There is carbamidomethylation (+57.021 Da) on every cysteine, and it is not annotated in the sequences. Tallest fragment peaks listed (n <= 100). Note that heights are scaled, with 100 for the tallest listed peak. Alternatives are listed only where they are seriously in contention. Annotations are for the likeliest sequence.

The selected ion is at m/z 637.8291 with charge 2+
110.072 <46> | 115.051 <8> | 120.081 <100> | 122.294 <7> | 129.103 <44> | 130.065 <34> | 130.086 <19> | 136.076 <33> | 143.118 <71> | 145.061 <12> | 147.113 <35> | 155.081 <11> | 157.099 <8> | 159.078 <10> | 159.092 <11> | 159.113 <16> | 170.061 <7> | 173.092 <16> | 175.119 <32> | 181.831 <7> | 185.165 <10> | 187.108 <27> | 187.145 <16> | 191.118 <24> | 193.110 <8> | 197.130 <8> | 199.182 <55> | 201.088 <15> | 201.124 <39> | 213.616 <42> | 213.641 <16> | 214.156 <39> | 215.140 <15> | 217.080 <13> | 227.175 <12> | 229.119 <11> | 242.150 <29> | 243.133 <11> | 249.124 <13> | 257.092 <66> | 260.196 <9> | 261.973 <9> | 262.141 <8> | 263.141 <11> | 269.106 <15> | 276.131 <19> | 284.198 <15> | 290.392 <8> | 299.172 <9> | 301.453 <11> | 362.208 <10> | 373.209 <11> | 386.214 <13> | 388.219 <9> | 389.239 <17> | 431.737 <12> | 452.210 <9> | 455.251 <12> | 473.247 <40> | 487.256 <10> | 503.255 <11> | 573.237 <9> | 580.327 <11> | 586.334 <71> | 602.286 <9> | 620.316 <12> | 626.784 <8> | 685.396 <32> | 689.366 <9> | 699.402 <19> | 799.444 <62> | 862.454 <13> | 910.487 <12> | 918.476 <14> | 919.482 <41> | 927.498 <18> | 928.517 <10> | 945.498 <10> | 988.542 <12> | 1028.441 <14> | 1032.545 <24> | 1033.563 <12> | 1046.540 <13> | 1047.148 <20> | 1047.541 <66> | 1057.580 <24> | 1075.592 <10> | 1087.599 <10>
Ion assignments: 120.081 imm F, 586.334 y6, 799.444 y8, 473.247 y5, 685.396 y7, 175.119 y1, 927.498 y9, 173.092 a2, 201.088 b2, 386.214 y4, 455.251 y9-H2O 2+, 910.487 y9-NH3, 573.237 b5-NH3
Ranking:
* EAFQNVLSGGPR 0.99
Modified residues: none; Elemental formula: C55H87N17O18; Precursor mass error: +1.7 ppm; Share of listed intensity explained: 24%; Bonds covered: 8 of 11; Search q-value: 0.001; From protein: Integrator complex subunit 2 (ints2, E9QC62); Position in protein: 748-759; Residues the ladder does not order: E1-A2, G9-P11

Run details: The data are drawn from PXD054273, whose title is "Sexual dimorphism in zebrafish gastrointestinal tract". Material from Danio rerio was analysed. The sample: material: gastrointestinal tract. The proteins had been digested by trypsin. The mass spectrometer used was Q Exactive HF, with HCD as the fragmentation method.